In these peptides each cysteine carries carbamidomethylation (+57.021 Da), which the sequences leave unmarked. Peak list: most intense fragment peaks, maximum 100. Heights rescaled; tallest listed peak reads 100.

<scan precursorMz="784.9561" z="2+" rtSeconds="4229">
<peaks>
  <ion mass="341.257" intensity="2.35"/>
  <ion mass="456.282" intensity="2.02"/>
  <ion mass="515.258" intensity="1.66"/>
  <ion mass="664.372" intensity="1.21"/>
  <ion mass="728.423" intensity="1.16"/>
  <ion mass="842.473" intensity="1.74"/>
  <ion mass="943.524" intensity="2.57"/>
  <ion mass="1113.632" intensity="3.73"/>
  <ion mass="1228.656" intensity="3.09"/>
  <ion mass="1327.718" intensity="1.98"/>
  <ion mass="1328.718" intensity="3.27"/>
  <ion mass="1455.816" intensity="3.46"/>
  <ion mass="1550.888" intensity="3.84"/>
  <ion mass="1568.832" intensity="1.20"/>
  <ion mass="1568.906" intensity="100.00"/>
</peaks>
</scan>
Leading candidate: IKVN(deam)GITTLIENPR
Certainty: 99%
Close rivals: none close
Molecular formula: C69H121N19O22
Matched intensity: 94%
Protein match: Uncharacterized protein (A0A6M4B9T0)
Neutral mass: 1567.898 Da
Peak assignments:
341.257: b3+
456.282: b4+
515.258: y4+
664.372: y12++
728.423: y13++
842.473: y7+
943.524: y8+
1113.632: y10+
1228.656: y11+
1327.718: y12+
1455.816: y13+
1568.906: precursor+

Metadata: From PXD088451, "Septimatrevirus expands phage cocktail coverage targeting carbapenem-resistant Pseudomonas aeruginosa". Enzymatic digestion was performed using trypsin. Instrument: timsTOF HT.